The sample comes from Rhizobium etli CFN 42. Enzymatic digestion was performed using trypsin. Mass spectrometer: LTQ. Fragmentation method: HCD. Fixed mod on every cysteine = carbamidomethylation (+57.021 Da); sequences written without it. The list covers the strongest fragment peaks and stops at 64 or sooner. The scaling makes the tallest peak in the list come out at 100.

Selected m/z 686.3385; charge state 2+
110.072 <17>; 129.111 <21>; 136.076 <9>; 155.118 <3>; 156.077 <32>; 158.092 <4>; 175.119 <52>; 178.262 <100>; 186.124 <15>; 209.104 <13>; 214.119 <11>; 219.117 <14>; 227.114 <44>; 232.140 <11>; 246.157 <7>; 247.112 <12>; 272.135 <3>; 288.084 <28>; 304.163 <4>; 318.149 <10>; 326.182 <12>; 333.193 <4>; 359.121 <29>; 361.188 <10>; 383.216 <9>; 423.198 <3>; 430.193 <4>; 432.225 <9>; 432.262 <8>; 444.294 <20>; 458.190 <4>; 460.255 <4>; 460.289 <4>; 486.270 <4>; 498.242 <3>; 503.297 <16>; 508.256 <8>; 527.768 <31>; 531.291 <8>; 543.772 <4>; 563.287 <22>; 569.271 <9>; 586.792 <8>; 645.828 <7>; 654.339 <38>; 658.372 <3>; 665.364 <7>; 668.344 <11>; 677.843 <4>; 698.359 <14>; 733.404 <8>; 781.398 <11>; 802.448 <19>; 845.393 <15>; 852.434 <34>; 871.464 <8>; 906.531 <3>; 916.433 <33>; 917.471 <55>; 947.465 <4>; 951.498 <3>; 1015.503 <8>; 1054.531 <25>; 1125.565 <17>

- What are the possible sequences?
  M[Oxidation]VAHN[Deamidated]GEINTLR
Probability correct: 99%

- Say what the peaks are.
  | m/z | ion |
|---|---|
| 110.07 | imm. H |
| 158.09 | y1-NH3 |
| 175.12 | y1 |
| 219.12 | a2 |
| 247.11 | b2 |
| 318.15 | b3 |
| 423.20 | internal VAHN[Deamidated] |
| 486.27 | y4-NH3 |
| 503.30 | y4 |
| 527.77 | y9^2 |
| 563.29 | y10^2 |
| 654.34 | precursor-CH4SO^2 |
| 802.45 | y7 |
| 917.47 | y8 |
| 1054.53 | y9 |
| 1125.57 | y10 |

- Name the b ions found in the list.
  b2 and b3.

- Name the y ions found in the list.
  y1, y4, y7, y8, y9 and y10.

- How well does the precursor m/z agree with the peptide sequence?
  Taking 686.3379 as the calculated m/z, the error equals +0.9 ppm.